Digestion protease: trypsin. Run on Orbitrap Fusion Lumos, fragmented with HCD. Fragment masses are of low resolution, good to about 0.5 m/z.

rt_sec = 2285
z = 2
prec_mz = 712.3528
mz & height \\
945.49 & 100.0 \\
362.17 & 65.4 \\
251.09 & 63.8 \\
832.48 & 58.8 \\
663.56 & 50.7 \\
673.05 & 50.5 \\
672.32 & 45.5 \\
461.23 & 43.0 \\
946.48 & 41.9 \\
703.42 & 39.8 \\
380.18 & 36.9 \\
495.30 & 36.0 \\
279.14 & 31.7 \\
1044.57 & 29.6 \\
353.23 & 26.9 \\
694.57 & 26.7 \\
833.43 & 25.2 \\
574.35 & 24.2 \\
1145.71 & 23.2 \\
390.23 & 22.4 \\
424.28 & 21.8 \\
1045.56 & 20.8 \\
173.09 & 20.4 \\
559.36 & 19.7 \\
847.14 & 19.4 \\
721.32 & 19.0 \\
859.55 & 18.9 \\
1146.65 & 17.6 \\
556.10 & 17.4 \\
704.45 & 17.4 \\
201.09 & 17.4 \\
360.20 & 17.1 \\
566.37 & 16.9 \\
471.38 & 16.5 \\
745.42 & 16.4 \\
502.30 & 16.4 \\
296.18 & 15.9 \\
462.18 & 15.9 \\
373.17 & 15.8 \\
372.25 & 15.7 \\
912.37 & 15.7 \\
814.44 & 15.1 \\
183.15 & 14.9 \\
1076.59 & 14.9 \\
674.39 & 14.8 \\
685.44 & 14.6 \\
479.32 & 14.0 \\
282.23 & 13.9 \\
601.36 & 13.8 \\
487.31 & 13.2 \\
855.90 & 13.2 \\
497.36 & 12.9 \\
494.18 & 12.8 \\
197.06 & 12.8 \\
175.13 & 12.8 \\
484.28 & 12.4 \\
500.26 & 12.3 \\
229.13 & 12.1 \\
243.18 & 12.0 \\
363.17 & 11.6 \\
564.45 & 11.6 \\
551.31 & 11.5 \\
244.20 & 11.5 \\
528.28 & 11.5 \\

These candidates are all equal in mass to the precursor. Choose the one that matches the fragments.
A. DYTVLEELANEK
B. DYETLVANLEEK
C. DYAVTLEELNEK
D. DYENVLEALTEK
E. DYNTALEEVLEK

Answer: A, DYTVLEELANEK.

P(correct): 98%
Explained peaks: 251.09 = a2, 279.14 = b2, 362.17 = b3-H2O, 363.17 = b3-H2O isotope, 372.25 = y3-H2O, 373.17 = y3-NH3, 380.18 = b3, 390.23 = y3, 461.23 = y4, 462.18 = y4 isotope, 479.32 = b4, 574.35 = y5 or b5-H2O, 721.32 = b6, 814.44 = y7-H2O, 832.48 = y7, 833.43 = y7 isotope, 945.49 = y8, 946.48 = y8 isotope, 1044.57 = y9, 1045.56 = y9 isotope, 1145.71 = y10, 1146.65 = y10 isotope